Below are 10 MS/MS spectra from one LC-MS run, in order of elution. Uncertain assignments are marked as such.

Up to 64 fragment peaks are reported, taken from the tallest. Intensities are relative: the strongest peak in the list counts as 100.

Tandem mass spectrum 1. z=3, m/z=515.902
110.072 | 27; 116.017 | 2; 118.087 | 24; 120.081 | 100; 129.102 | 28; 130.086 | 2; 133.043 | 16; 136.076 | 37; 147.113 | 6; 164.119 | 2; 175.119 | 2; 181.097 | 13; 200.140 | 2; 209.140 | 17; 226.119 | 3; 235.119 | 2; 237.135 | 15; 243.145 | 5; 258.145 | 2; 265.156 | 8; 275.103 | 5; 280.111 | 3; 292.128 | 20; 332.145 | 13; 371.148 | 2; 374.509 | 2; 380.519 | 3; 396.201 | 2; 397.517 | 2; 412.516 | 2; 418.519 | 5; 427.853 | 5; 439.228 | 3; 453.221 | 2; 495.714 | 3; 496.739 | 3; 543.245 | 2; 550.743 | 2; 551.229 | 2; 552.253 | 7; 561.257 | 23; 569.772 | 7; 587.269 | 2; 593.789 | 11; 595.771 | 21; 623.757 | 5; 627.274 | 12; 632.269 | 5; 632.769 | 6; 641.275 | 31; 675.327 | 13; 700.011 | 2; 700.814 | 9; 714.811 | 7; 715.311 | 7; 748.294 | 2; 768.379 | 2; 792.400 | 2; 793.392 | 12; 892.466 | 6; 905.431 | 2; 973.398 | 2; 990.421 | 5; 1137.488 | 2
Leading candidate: YQNKPHHSEC(cam)FV 99%
Annotation: 118.087 = y1 +V | 265.156 = y2 +F | 292.128 = b2 +YQ | 768.379 = b6 | 905.431 = b7 +H | 453.221 = b7^2+ | 496.739 = b8^2+ +S | 561.257 = b9^2+ +E | 641.275 = b10^2+ +C(cam) | 714.811 = b11^2+ +F | 275.103 = b2-NH3 | 552.253 = b9-H2O^2+ | 632.269 = b10-H2O^2+ | 632.769 = b10-NH3^2+ | 235.119 = int(PH) | 243.145 = int(NK) | 110.072 = imm H | 120.081 = imm F | 133.043 = imm C(cam) | 136.076 = imm Y | 715.311 = b11^2+ M+1

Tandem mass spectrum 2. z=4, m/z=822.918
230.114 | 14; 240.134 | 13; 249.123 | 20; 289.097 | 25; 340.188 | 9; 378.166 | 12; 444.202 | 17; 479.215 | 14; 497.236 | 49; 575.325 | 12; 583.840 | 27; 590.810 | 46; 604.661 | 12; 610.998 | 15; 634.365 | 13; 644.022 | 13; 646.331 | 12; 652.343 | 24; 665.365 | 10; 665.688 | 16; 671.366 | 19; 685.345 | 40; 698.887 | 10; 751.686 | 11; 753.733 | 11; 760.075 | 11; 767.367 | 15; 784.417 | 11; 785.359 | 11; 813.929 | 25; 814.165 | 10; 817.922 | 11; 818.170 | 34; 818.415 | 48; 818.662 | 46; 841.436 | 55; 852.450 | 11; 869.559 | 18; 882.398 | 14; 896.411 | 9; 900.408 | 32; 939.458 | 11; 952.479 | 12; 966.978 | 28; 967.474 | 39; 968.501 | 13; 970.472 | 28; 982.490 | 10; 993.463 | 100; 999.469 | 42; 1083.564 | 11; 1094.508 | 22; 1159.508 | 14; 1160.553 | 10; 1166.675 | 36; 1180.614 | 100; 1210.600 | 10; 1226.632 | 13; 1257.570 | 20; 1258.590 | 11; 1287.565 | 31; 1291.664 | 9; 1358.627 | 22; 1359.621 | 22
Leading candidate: QTIKPDSVVEEKPGIHAVTYTPEDEGRYK picked at isotope +2 90%
Annotation: 652.343 = y5 | 767.367 = y6 +D | 896.411 = y7 +E | 993.463 = y8 +P | 497.236 = y8^2+ | 1094.508 = y9 +T | 1257.570 = y10 +Y | 1358.627 = y11 +T | 966.978 = y17^2+ | 939.458 = y25^3+ | 230.114 = b2 +QT | 1226.632 = b11 | 665.365 = b6-H2O | 852.450 = b8-NH3 | 817.922 = p-H2O^4+ | 818.170 = p-NH3^4+ | 818.415 = p-NH3^4+ M+1 | 818.662 = p-NH3^4+ M+2 | 967.474 = y17^2+ M+1 | 1359.621 = y11 M+1

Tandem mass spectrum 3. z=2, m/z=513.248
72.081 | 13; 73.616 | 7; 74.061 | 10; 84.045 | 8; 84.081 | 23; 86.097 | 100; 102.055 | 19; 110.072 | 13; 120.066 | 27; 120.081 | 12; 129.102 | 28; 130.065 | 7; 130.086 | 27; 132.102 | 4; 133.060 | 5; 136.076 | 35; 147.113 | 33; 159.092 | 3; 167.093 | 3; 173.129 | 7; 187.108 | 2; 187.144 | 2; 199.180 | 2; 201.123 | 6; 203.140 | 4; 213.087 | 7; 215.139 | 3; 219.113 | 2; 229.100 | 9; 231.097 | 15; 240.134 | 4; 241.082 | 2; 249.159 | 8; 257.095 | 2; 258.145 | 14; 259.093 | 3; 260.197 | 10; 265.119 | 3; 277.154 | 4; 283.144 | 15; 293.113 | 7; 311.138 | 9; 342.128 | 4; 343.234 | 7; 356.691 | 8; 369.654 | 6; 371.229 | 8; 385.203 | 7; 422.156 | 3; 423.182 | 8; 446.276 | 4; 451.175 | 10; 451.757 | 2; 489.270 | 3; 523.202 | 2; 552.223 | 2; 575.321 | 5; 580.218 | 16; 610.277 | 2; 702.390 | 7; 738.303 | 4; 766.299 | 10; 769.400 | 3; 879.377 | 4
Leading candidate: C(pyrocam)LGHEWLK 75%
Annotation: 147.113 = y1 +K | 260.197 = y2 +L | 446.276 = y3 +W | 575.321 = y4 +E | 356.691 = y5^2+ +H | 769.400 = y6 +G | 385.203 = y6^2+ | 257.095 = b2 +C(pyrocam)L | 451.175 = b4 +GH | 580.218 = b5 +E | 766.299 = b6 +W | 879.377 = b7 +L | 129.102 = y1-H2O | 130.086 = y1-NH3 | 229.100 = a2 | 423.182 = a4 | 552.223 = a5 | 738.303 = a6 | 84.045 = imm E-H2O | 84.081 = imm K-NH3 | 86.097 = imm L/I | 102.055 = imm E | 110.072 = imm H | 159.092 = imm W

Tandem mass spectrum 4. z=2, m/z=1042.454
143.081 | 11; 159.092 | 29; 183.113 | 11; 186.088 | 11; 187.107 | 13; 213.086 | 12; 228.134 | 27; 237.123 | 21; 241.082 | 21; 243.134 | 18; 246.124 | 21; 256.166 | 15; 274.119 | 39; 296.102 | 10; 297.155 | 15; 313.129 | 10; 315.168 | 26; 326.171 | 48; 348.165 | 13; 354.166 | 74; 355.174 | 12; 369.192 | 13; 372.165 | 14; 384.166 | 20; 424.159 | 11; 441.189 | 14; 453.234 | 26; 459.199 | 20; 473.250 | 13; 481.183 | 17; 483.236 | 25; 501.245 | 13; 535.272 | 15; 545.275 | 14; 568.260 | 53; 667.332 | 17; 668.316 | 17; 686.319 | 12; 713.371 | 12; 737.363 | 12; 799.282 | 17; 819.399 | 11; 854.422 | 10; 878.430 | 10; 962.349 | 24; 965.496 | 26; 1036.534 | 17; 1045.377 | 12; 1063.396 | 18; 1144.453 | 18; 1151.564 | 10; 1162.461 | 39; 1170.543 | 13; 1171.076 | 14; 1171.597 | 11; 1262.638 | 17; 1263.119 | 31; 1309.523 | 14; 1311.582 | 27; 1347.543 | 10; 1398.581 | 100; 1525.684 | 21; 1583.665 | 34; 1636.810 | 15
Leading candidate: GAVSWGQPMC(cam)GTDHYTVFA 90%
Annotation: 237.123 = y2 +FA | 737.363 = y6 | 1398.581 = y12 | 1583.665 = y14 +GQ | 228.134 = b3 +GAV | 315.168 = b4 +S | 501.245 = b5 +W | 686.319 = b7 +GQ | 1347.543 = b13 | 297.155 = b4-H2O | 483.236 = b5-H2O | 668.316 = b7-H2O | 473.250 = a5 | 372.165 = int(WGQ) | 459.199 = int(SWGQ) | 159.092 = imm W

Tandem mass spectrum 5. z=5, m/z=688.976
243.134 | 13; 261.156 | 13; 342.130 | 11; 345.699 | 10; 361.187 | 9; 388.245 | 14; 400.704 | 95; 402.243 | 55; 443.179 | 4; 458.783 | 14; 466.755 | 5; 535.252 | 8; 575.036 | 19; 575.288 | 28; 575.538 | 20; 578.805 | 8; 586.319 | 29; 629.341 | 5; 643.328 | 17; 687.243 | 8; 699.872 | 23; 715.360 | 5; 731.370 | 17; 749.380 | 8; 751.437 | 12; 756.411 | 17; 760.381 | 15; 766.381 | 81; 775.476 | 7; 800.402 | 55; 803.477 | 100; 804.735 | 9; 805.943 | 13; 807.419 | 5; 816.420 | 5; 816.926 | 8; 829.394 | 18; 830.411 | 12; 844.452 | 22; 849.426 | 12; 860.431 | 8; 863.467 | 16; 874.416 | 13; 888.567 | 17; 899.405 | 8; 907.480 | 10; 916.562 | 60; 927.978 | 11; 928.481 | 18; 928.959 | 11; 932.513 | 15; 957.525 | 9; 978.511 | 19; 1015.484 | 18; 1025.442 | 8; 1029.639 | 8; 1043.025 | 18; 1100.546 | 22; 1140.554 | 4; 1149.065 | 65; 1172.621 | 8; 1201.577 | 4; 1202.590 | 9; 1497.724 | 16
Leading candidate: LLPPRPEIIIPDETEDVILEKIDPEENRR picked at isotope +2 99%
Annotation: 800.402 = y6 | 400.704 = y6^2+ | 578.805 = y9^2+ +KID | 643.328 = y10^2+ +E | 699.872 = y11^2+ +L | 756.411 = y12^2+ +I | 805.943 = y13^2+ +V | 863.467 = y14^2+ +D | 927.978 = y15^2+ +E | 978.511 = y16^2+ +T | 1043.025 = y17^2+ +E | 1100.546 = y18^2+ +D | 1149.065 = y19^2+ +P | 766.381 = y19^3+ | 803.477 = b7 | 402.243 = b7^2+ | 916.562 = b8 +I | 458.783 = b8^2+ | 1029.639 = b9 +I | 1140.554 = y19-NH3^2+ | 888.567 = a8 | 243.134 = int(EI) | 342.130 = int(PDE) | 443.179 = int(PDET) | 687.243 = int(PDETED) | 928.481 = y15^2+ M+1

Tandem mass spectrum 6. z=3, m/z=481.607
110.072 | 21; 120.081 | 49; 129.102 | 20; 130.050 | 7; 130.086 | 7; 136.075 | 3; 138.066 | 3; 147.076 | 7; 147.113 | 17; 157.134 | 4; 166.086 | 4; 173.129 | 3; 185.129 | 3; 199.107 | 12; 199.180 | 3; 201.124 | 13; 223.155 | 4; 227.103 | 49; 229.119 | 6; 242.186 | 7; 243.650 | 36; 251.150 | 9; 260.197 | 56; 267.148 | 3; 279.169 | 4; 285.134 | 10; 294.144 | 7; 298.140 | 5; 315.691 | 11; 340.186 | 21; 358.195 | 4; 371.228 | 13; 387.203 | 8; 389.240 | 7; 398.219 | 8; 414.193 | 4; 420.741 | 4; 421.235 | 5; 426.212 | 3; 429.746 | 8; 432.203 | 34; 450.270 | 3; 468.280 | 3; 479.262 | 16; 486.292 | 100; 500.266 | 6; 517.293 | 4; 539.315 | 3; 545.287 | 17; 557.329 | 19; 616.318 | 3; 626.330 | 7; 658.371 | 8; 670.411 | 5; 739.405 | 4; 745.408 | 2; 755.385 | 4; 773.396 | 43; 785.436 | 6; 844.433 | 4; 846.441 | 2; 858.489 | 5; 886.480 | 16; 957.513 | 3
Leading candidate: FFHLLDLAPELK 99%
Annotation: 147.113 = y1 +K | 260.197 = y2 +L | 389.240 = y3 +E | 486.292 = y4 +P | 243.650 = y4^2+ | 557.329 = y5 +A | 279.169 = y5^2+ | 670.411 = y6 +L | 785.436 = y7 +D | 432.203 = b3 +FFH | 545.287 = b4 +L | 658.371 = b5 +L | 773.396 = b6 +D | 387.203 = b6^2+ | 886.480 = b7 +L | 957.513 = b8 +A | 479.262 = b8^2+ | 129.102 = y1-H2O | 130.086 = y1-NH3 | 242.186 = y2-H2O | 371.228 = y3-H2O | 468.280 = y4-H2O | 539.315 = y5-H2O | 414.193 = b3-H2O | 755.385 = b6-H2O | 267.148 = a2 | 517.293 = a4 | 745.408 = a6 | 858.489 = a7 | 157.134 = int(LA-CO) | 185.129 = int(LA) | 199.107 = int(PE-CO) | 201.124 = int(LD-CO) | 223.155 = int(HL-CO) | 227.103 = int(PE) | 229.119 = int(LD) | 251.150 = int(HL) | 285.134 = int(FH) | 298.140 = int(APE) | 340.186 = int(PEL) | 398.219 = int(FHL) | 110.072 = imm H | 120.081 = imm F

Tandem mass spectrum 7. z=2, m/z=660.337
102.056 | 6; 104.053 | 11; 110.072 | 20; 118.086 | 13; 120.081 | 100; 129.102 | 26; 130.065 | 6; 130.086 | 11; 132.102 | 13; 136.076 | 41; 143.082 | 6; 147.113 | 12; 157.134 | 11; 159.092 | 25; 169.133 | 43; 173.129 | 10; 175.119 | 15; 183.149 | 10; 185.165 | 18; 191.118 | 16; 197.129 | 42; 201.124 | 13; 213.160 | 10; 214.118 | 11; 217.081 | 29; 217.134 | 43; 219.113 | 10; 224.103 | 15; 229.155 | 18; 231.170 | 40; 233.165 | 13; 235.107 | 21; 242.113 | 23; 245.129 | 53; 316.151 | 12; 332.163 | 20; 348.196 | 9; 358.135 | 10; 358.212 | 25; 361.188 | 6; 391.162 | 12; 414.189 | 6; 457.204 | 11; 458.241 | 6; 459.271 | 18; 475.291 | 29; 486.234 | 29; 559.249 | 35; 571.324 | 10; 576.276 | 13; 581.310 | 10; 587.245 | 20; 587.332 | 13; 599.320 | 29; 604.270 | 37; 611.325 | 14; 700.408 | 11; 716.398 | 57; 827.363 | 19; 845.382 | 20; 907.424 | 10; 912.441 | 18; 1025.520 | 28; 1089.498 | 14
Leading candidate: FAGDNVPGSPFLV 99%
Annotation: 118.086 = y1 +V | 231.170 = y2 +L | 475.291 = y4 +PF | 716.398 = y7 +PGS | 219.113 = b2 +FA | 391.162 = b4 +GD | 604.270 = b6 +NV | 845.382 = b9 +PGS | 1089.498 = b11 +PF | 213.160 = y2-H2O | 587.245 = b6-NH3 | 827.363 = b9-H2O | 191.118 = a2 | 576.276 = a6 | 224.103 = int(PGS-H2O) | 242.113 = int(PGS) | 332.163 = int(SPF) | 358.135 = int(AGDN) | 358.212 = int(PFL) | 486.234 = int(PGSPF) | 599.320 = int(PGSPFL) | 120.081 = imm F

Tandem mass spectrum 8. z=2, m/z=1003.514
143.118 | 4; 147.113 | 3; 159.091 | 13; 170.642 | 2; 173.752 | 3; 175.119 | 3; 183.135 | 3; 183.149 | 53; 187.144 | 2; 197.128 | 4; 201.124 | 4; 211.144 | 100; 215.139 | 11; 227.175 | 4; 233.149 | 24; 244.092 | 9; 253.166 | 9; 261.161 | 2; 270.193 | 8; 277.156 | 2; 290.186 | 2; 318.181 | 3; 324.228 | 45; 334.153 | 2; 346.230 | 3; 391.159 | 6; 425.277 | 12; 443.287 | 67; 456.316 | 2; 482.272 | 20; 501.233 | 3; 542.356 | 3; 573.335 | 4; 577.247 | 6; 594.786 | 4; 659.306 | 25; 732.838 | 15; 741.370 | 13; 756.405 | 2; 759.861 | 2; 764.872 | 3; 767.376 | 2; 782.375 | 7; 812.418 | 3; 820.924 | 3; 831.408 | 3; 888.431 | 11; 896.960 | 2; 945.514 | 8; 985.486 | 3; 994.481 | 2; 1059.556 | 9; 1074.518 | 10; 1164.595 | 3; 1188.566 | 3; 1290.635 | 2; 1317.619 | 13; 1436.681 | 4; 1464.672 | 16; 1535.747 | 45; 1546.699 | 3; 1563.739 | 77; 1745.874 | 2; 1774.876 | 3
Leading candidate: LRPDGMAFWNEFVPLLT 99%
Annotation: 233.149 = y2 +LT | 346.230 = y3 +L | 443.287 = y4 +P | 542.356 = y5 +V | 270.193 = b2 +LR | 482.272 = b4 +PD | 741.370 = b7 +GMA | 1074.518 = b9 +FW | 1188.566 = b10 +N | 594.786 = b10^2+ | 659.306 = b11^2+ +E | 1464.672 = b12 +F | 732.838 = b12^2+ | 1563.739 = b13 +V | 782.375 = b13^2+ | 215.139 = y2-H2O | 425.277 = y4-H2O | 253.166 = b2-NH3 | 1436.681 = a12 | 1535.747 = a13 | 183.149 = int(PL-CO) | 197.128 = int(VP) | 211.144 = int(PL) | 227.175 = int(LL) | 244.092 = int(NE) | 324.228 = int(PLL) | 334.153 = int(FW) | 391.159 = int(NEF) | 159.091 = imm W

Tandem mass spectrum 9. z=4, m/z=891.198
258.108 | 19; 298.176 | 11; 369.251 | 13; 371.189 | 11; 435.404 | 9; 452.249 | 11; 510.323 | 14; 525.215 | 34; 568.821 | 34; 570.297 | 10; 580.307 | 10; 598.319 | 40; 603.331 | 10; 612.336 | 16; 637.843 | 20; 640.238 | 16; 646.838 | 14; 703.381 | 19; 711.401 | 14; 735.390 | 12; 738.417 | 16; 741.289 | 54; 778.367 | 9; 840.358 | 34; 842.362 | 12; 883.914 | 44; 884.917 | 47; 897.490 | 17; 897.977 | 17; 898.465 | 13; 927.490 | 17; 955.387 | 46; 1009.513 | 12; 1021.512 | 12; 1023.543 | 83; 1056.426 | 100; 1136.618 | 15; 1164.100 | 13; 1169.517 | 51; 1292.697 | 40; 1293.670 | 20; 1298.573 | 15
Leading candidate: IPSLVNNLGDLSSLEQ(deam)LPSLTAQITDVTDSC(cam)MK picked at isotope +1 60% / IPSLVNNLGDLSSLEQLPSLTAQITDVTDSC(cam)MK picked at isotope +2 25% / IPSLVNNLGDLSSLEQLPSLTAQ(deam)ITDVTDSC(cam)MK picked at isotope +1 5%
Annotation for the leading candidate: 525.215 = y4 | 640.238 = y5 +D | 741.289 = y6 +T | 840.358 = y7 +V | 955.387 = y8 +D | 1056.426 = y9 +T | 1169.517 = y10 +I | 883.914 = y16^2+ | 298.176 = b3 +IPS | 510.323 = b5 +LV | 738.417 = b7 +NN | 1023.543 = b10 +LGD | 1136.618 = b11 +L | 1292.697 = b13-H2O | 1293.670 = b13-NH3 | 598.319 = int(PSLTAQ)

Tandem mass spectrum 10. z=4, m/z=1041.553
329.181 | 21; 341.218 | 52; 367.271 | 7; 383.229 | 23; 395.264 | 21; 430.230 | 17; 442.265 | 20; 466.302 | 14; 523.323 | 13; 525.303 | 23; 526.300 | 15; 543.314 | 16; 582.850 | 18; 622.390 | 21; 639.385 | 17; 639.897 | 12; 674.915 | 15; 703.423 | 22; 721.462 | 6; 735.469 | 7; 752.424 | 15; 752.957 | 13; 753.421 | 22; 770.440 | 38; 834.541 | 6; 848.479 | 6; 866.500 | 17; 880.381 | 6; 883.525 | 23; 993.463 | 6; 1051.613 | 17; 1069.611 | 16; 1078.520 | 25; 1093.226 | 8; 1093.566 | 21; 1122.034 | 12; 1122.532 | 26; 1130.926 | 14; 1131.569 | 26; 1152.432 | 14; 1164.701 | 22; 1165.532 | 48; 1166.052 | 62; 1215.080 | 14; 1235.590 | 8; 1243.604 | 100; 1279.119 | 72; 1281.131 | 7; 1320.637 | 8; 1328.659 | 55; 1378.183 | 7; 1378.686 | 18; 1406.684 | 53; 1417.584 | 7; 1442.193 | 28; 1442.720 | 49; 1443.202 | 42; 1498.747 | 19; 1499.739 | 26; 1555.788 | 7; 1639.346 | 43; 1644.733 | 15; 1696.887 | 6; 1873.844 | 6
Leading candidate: NILTTNILPAIIAGVVAGVSSGLILDNIHKAEESGNC(cam)EEK picked at isotope +3 99%
Annotation: 1152.432 = y10 | 1417.584 = y12 +HK | 1644.733 = y14 +NI | 880.381 = y15^2+ +D | 993.463 = y17^2+ +IL | 1078.520 = y19^2+ +GL | 1122.034 = y20^2+ +S | 1165.532 = y21^2+ +S | 1215.080 = y22^2+ +V | 1243.604 = y23^2+ +G | 1279.119 = y24^2+ +A | 1328.659 = y25^2+ +V | 1378.183 = y26^2+ +V | 1406.684 = y27^2+ +G | 1442.193 = y28^2+ +A | 1498.747 = y29^2+ +I | 1639.346 = y32^2+ +PAI | 1093.226 = y32^3+ | 1130.926 = y33^3+ +L | 341.218 = b3 +NIL | 442.265 = b4 +T | 543.314 = b5 +T | 770.440 = b7 +NI | 883.525 = b8 +L | 1051.613 = b10 +PA | 1164.701 = b11 +I | 525.303 = b5-H2O | 752.424 = b7-H2O | 753.421 = b7-NH3 | 866.500 = b8-NH3 | 329.181 = int(TNI) | 395.264 = int(ILPA) | 430.230 = int(LTTN) | 466.302 = int(PAIIA) | 523.323 = int(PAIIAG) | 1093.566 = y32^3+ M+1 | 1122.532 = y20^2+ M+1 | 1378.686 = y26^2+ M+1

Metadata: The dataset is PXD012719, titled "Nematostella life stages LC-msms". The sample was sourced from Nematostella vectensis. The digesting enzyme was trypsin. The peptide ions were fragmented by HCD; the mass spectrometer was Q Exactive.